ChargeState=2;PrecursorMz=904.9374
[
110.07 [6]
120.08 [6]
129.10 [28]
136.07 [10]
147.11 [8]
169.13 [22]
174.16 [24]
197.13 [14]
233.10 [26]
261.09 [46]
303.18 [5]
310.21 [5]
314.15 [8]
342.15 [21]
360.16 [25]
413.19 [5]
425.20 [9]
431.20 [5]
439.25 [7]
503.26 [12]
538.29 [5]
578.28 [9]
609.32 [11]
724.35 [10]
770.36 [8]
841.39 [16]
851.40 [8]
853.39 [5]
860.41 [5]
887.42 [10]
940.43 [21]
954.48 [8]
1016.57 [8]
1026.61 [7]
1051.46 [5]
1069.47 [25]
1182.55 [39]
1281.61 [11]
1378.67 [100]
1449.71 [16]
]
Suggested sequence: EMVAPVLESEDALYDK (confidence 99%)
Elemental formula: C79H125N17O29S | Backbone bonds with an ion: 13 of 15
Assigned peaks:
y1-18	129.10
immonium Y	136.07
y1	147.11
int. PV	197.13
a2	233.10
b2	261.09
int. PVL	310.21
b3-18	342.15
b3	360.16
b4-18	413.19
y3	425.20
b4	431.20
int. PVLE	439.25
y4	538.29
y5	609.32
y6	724.35
y7	853.39
y8	940.43
y9-18	1051.46
y9	1069.47
y10	1182.55
y11	1281.61
y12	1378.67
y13	1449.71

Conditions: Cleavage enzyme: trypsin.